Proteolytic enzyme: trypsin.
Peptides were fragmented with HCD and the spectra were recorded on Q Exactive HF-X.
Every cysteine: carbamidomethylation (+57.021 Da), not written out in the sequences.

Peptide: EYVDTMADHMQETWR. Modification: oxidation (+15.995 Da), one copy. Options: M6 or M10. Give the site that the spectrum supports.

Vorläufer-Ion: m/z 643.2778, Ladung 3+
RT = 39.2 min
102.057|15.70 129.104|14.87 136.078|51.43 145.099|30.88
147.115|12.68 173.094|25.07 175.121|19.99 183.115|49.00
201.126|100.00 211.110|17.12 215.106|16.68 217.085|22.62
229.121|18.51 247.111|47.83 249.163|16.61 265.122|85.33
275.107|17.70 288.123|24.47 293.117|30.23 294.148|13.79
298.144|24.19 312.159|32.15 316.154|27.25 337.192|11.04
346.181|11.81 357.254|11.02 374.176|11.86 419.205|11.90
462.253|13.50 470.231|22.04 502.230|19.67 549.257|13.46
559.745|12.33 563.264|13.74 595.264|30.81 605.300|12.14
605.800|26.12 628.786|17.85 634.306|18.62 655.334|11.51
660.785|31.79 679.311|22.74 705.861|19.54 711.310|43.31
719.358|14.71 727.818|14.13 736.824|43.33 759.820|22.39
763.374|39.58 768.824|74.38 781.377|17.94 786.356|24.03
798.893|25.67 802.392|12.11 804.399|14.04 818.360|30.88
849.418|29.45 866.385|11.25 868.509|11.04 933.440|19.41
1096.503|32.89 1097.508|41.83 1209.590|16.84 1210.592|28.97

Answer: M10 (EYVDTMADHM(+15.99)QETWR). Placement on M10 fits y7^2+ at 502.230, y8^2+ at 559.745 and y9^2+ at 595.264; placement on M6 does not.

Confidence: 99%
Assignments: [(102.06, "a1"), (136.08, "imm Y"), (175.12, "y1"), (265.12, "a2"), (275.11, "b2-H2O"), (293.12, "b2"), (298.14, "internal-VDT-H2O"), (316.15, "internal-VDT"), (374.18, "b3-H2O"), (462.25, "y3"), (470.23, "y7-CH4SO^2+"), (502.23, "y7^2+"), (559.75, "y8^2+"), (563.26, "y9-CH4SO^2+"), (595.26, "y9^2+"), (628.79, "y10-CH4SO^2+"), (660.79, "y10^2+"), (679.31, "y11-CH4SO^2+"), (711.31, "y11^2+"), (719.36, "y5"), (736.82, "y12-CH4SO^2+"), (759.82, "y12-H2O^2+"), (768.82, "y12^2+"), (786.36, "y13-CH4SO^2+"), (802.39, "y6-CH4SO"), (818.36, "y13^2+")]
Looks chimeric with: EVTADTVIYEENEERK [z=3] - y1 147.12, b2 229.12, y6 804.40, y7 933.44, y8 1096.50, y9 1209.59